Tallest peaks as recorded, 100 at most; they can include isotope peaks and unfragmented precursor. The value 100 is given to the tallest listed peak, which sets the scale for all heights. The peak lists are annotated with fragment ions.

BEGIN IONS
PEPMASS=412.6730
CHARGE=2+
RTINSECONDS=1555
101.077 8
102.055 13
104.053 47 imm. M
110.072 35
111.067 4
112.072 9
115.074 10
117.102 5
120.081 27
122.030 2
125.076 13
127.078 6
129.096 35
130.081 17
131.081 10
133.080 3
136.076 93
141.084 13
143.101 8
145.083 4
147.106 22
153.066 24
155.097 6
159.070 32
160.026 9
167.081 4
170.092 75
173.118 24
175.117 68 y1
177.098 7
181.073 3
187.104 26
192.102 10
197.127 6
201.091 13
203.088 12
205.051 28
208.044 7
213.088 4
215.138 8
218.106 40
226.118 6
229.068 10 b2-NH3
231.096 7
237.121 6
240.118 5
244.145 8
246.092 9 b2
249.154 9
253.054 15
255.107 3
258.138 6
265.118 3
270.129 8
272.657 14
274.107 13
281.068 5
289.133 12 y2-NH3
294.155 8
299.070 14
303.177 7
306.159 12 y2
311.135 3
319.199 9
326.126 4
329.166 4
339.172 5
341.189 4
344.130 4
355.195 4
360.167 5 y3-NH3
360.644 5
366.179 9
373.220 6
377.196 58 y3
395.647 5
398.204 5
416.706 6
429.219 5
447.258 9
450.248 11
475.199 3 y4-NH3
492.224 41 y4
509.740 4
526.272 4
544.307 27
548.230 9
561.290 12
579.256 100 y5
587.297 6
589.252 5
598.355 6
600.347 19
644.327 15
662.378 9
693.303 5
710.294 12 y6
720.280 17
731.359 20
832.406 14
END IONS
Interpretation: NMSDAMR - confident
Mods: none
Theoretical neutral mass: 823.3317 Da
Precursor error: -0.3 ppm
Share of listed intensity explained: 26%
Backbone bonds with an ion: 6 of 6
Neutral mass: 823.331 Da

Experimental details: The sample originates from Gallus gallus. The protease used was trypsin. Source instrument: Q Exactive.